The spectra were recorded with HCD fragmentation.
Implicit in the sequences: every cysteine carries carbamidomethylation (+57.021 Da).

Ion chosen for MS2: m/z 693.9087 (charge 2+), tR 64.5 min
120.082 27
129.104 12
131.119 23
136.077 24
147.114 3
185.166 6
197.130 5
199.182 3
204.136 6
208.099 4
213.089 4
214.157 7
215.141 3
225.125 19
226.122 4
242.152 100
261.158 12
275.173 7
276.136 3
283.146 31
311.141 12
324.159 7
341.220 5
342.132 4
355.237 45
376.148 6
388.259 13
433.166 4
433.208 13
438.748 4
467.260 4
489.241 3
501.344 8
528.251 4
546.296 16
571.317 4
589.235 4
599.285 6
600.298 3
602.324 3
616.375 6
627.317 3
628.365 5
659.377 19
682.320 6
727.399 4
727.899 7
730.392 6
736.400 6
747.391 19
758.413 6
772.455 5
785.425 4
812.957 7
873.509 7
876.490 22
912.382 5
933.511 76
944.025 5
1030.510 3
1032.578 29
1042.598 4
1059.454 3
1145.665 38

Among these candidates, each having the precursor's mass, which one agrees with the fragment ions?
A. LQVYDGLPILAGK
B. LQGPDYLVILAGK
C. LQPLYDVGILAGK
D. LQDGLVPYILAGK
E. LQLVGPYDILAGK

E (LQLVGPYDILAGK).

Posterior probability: 99%
Annotated peaks:
- 147.11: y(1)
- 204.14: y(2)
- 275.17: y(3)
- 388.26: y(4)
- 501.34: y(5)
- 616.38: y(6)
- 876.49: y(8)
- 438.75: y(8)^2
- 933.51: y(9)
- 467.26: y(9)^2
- 1032.58: y(10)
- 1145.67: y(11)
- 242.15: b(2)
- 355.24: b(3)
- 129.10: y(1)-18
- 628.37: y(12)-18^2
- 225.13: b(2)-17
- 214.16: a(2)
- 341.22: int QLV
- 489.24: int PYDI
- 602.32: int PYDIL
- 136.08: imm Y